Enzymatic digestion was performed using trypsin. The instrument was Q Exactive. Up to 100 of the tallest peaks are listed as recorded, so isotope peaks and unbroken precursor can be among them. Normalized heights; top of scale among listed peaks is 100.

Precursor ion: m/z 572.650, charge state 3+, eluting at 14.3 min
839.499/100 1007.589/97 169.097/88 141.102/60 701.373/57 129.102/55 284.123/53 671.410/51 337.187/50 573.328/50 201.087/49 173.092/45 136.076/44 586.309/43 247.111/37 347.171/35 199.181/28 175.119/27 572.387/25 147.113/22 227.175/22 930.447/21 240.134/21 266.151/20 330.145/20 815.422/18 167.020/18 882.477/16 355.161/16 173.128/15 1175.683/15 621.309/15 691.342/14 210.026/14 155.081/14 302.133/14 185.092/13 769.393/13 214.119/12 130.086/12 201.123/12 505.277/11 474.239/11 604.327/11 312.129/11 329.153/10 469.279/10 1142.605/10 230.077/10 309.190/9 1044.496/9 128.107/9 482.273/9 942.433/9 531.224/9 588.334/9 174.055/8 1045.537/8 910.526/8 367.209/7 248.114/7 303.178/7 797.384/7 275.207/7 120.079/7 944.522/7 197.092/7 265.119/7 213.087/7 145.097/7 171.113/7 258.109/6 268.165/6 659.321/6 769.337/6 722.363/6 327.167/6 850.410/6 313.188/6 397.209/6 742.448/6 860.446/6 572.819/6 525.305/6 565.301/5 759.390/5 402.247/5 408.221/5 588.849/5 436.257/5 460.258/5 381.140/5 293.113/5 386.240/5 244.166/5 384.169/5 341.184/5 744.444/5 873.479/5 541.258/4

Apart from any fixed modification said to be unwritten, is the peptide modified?
None.

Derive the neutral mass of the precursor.
It comes to 1714.928 Da, via (m/z − 1.00728) × 3.

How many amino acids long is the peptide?
18 residues in total.

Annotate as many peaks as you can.
147.11 is y1 | 275.21 is y2 | 671.41 is y6 | 742.45 is y7 | 839.50 is y8 | 910.53 is y9 | 1007.59 is y10 | 1175.68 is y12 | 588.33 is y12++ | 201.09 is b2 | 302.13 is b3 | 541.26 is b6 | 1045.54 is b12 | 129.10 is y1-H2O | 130.09 is y1-NH3 | 386.24 is y3-H2O | 284.12 is b3-H2O | 355.16 is b4-H2O | 691.34 is b8-H2O | 173.09 is a2 | 240.13 is APA internal | 266.15 is PAP internal | 268.17 is PAV internal | 337.19 is APAP internal | 341.18 is TAPA internal | 397.21 is PAVE internal | 436.26 is PAPAV internal | 505.28 is PAPAPA internal | 525.31 is PAVEK internal | 565.30 is PAPAVE internal

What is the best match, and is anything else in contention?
{"AETAPAPAPAPAPAVEKK": "99%"}

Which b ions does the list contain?
b2, b3, b6 and b12.